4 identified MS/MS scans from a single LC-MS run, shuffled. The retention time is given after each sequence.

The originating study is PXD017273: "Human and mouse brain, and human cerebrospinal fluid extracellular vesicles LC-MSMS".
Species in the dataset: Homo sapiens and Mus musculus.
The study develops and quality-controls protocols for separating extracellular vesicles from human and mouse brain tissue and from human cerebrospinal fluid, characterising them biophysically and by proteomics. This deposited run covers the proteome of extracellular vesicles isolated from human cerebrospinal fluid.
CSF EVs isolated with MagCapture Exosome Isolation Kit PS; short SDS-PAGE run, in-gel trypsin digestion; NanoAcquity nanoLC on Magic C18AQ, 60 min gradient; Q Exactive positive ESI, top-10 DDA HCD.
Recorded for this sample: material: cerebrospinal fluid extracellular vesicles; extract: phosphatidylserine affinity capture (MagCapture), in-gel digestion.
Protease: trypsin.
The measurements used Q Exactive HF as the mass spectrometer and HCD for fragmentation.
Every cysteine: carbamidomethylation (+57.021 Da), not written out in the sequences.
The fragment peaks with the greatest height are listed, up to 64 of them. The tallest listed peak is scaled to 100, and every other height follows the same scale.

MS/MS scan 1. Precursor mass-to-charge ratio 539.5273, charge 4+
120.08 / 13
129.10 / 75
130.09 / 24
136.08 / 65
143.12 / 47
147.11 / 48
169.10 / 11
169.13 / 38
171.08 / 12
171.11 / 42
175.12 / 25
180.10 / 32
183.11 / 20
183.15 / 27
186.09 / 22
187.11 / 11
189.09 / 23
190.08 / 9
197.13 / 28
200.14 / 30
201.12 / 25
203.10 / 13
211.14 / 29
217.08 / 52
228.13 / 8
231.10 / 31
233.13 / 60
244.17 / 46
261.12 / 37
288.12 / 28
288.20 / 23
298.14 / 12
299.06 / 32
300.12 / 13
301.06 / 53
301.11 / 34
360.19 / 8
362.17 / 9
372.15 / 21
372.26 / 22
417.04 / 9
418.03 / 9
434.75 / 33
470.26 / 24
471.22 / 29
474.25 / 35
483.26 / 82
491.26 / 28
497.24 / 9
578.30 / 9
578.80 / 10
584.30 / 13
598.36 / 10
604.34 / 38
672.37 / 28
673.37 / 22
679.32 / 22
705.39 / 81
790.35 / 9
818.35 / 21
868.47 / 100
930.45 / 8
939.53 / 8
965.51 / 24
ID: VADGQISTEVSEAPVANDKPK - 99%
Marked peaks: 129.10 = y1-H2O+; 130.09 = y1-NH3+; 143.12 = a2+; 147.11 = y1+; 171.11 = b2+; 244.17 = y2+; 288.12 = int. SEA; 298.14 = int. EAP; 301.11 = int. DGQ; 372.15 = int. ADGQ; 372.26 = y3+; 434.75 = y8++; 470.26 = y9++; 471.22 = b5+; 497.24 = int. PVAND; 578.30 = y11++; 578.80 = y11++ isotope; 584.30 = b6+; 672.37 = y6+; 939.53 = y9+
Eluted at 32.1 min

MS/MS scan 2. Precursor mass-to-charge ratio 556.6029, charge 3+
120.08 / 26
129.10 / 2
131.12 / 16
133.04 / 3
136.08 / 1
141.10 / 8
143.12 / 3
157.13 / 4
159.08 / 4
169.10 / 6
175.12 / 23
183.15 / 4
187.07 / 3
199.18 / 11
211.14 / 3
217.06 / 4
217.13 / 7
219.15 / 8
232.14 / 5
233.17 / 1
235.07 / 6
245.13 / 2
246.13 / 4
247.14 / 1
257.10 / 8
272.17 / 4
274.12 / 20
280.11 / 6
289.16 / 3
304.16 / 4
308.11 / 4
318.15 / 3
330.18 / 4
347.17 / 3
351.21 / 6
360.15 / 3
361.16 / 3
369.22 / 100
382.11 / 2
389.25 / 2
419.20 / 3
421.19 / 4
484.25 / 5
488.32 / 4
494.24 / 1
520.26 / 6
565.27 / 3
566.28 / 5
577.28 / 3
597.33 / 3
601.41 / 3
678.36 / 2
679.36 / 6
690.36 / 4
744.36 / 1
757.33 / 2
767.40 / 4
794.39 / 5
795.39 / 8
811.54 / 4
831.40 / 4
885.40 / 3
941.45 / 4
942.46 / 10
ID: LCFVGLM(ox)SM(ox)IDPPR - 99%
Marked peaks: 120.08 = Imm-F; 133.04 = Imm-C(cam); 175.12 = y1+; 217.06 = int. M(ox)S-H2O; 219.15 = int. FV-CO; 235.07 = int. M(ox)S; 246.13 = a2+; 247.14 = int. FV; 272.17 = y2+; 274.12 = b2+; 280.11 = int. CF-CO; 304.16 = int. FVG; 308.11 = int. CF; 318.15 = int. GLM(ox); 351.21 = y3-H2O+; 369.22 = y3+; 382.11 = int. M(ox)SM(ox); 421.19 = b3+; 484.25 = y4+; 520.26 = b4+; 577.28 = b5+; 597.33 = y5+; 690.36 = b6+; 744.36 = y6+; 767.40 = y7-CH4SO+; 831.40 = y7+
Eluted at 48.7 min

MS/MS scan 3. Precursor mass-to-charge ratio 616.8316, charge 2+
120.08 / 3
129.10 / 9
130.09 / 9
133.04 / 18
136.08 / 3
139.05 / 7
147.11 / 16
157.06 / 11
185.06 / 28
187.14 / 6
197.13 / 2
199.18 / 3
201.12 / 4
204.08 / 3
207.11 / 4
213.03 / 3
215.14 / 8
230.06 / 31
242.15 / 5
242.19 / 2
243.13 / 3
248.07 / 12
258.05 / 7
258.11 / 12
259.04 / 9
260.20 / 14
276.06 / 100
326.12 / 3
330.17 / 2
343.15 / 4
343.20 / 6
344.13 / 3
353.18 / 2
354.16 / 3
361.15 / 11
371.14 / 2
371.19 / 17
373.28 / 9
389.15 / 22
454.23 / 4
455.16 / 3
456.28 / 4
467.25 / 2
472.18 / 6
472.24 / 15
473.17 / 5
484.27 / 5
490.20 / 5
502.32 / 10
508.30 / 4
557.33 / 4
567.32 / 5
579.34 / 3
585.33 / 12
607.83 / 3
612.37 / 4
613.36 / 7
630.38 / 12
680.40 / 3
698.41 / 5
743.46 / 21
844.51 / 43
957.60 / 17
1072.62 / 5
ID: CDITLQEIIK - 99%
Marked peaks: 129.10 = y1-H2O+; 130.09 = y1-NH3+; 133.04 = a1+; 147.11 = y1+; 187.14 = int. IT-CO; 197.13 = int. IT-H2O; 215.14 = int. IT; 242.15 = int. LQ; 242.19 = y2-H2O+; 243.13 = int. EI; 248.07 = a2+; 258.05 = b2-H2O+; 258.11 = int. QE; 260.20 = y2+; 276.06 = b2+; 330.17 = int. DIT; 343.20 = int. TLQ; 353.18 = int. LQE-H2O; 361.15 = a3+; 371.14 = b3-H2O+; 371.19 = int. LQE; 373.28 = y3+; 389.15 = b3+; 456.28 = int. ITLQ; 472.18 = b4-H2O+; 472.24 = int. TLQE; 490.20 = b4+; 502.32 = y4+; 607.83 = precursor-H2O++; 612.37 = y5-H2O+; 613.36 = y5-NH3+; 630.38 = y5+; 743.46 = y6+; 844.51 = y7+; 957.60 = y8+; 1072.62 = y9+
Eluted at 47.9 min

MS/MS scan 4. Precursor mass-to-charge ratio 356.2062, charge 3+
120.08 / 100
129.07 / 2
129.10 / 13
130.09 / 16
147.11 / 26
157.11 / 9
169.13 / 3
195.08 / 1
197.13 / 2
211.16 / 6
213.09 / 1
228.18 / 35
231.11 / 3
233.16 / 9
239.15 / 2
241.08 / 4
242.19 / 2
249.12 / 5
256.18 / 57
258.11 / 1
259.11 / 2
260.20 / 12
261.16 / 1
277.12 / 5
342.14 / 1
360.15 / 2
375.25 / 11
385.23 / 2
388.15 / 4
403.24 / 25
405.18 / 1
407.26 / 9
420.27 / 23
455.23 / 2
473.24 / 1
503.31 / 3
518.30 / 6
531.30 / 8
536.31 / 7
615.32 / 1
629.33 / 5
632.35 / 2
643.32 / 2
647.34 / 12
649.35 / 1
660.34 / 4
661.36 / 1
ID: RVFQEFIK - 99%
Marked peaks: 120.08 = b2-NH3++; 129.10 = y1-H2O+; 130.09 = y1-NH3+; 147.11 = y1+; 228.18 = a2+; 233.16 = int. FI-CO; 239.15 = b2-NH3+; 242.19 = y2-H2O+; 249.12 = int. EF-CO; 256.18 = b2+; 258.11 = int. QE; 259.11 = int. EF-H2O; 260.20 = y2+; 261.16 = int. FI; 277.12 = int. EF; 375.25 = a3+; 385.23 = b3-H2O+; 403.24 = b3+; 405.18 = int. FQE; 407.26 = y3+; 503.31 = a4+; 518.30 = y4-H2O+; 531.30 = b4+; 536.31 = y4+; 632.35 = a5+; 643.32 = b5-NH3+; 647.34 = y5-NH3+; 660.34 = b5+
Eluted at 35.3 min